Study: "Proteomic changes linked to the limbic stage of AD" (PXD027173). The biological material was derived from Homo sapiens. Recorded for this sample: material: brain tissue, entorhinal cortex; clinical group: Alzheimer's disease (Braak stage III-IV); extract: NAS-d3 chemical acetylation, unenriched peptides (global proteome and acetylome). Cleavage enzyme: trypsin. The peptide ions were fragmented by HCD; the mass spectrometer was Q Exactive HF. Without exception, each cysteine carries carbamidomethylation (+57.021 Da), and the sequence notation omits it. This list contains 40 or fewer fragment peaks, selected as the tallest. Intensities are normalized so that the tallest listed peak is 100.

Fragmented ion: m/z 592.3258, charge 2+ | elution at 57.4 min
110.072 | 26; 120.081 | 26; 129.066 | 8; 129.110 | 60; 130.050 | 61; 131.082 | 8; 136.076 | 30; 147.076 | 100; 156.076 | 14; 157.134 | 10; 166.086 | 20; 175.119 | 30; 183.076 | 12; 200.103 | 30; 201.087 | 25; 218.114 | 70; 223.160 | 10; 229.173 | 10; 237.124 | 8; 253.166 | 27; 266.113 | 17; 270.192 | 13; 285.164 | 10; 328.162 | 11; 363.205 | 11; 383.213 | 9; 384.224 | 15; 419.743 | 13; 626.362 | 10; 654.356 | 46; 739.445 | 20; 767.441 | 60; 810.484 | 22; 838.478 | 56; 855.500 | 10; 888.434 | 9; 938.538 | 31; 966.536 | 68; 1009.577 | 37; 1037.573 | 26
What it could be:
1. LRPESALAQAQ, confident, 99%
PTMs: none
Chemical formula: C50H86N16O17
Error: +1.1 ppm
Share of listed intensity explained: 70%
Backbone bonds with an ion: 6 of 10
Observed mass: 1182.637 Da
Specificity: one end was not made by the enzyme
Order not fixed by the main ion series: L1-R2, P3-A6
Peak labels:
- 147.076: y1+
- 218.114: y2+
- 270.192: b2+
- 654.356: b6+
- 767.441: b7+
- 384.224: b7++
- 838.478: b8+
- 419.743: b8++
- 966.536: b9+
- 1037.573: b10+
- 129.066: y1-H2O+
- 130.050: y1-NH3+
- 200.103: y2-H2O+
- 201.087: y2-NH3+
- 328.162: y3-H2O+
- 253.166: b2-NH3+
- 626.362: a6+
- 739.445: a7+
- 810.484: a8+
- 938.538: a9+
- 1009.577: a10+